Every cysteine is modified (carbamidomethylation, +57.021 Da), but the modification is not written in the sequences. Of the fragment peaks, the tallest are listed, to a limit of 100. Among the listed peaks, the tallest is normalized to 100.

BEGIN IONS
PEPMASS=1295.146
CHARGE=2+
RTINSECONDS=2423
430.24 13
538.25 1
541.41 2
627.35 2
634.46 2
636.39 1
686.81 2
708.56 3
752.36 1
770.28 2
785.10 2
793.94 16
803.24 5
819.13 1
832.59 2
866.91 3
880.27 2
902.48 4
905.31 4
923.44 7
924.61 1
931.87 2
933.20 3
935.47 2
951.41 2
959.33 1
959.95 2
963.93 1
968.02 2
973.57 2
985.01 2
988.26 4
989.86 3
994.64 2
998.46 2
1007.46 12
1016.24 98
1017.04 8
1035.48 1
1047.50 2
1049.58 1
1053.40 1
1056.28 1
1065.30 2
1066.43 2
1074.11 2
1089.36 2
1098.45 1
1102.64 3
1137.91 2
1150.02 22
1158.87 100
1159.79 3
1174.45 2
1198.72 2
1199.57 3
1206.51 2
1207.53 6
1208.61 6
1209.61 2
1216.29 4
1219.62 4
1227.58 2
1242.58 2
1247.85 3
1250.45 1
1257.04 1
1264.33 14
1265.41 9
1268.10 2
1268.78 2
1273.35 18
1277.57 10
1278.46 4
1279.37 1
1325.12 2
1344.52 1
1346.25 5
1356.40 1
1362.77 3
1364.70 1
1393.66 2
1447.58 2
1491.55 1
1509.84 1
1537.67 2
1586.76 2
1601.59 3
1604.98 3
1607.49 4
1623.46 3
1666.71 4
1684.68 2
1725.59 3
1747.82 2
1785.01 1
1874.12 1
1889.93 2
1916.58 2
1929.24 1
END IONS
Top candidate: TGDLGDINAEQLPGREHLNEPGTR (almost certain, 99%)
Mods: none; Formula: C107H173N35O40; Intensity explained: 50%; Bond coverage: 7 of 23; Source protein: Phospholipase A-2-activating protein (PLAA, Q9Y263); Protein positions: 326-349; Taxon: Homo sapiens; Order taken from the database: T1-G2, L4-A9, E10-L12, P13-G14, R15-E16, H17-E20, P21-R24
Peak assignments: 430.24 y4 | 866.91 y15++ | 923.44 y8 | 924.61 y8 M+1 | 1016.24 y18++ or b19++ | 1150.02 y21-H2O++ or y21-NH3++ | 1158.87 y21++ | 1208.61 y10 | 1216.29 y22++ | 1362.77 y12 | 1586.76 y14-NH3 | 1666.71 b16

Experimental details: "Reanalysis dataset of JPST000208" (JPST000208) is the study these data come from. Species: Homo sapiens. Recorded for this sample: material: cultured cells; health: colorectal cancer; mixed cell lines: SW480 (non-metastatic) and SW620 (metastatic). The digesting enzyme was trypsin. What were the spectra measured on? LTQ Orbitrap Velos. Expect fragment mass errors of up to 0.5 m/z.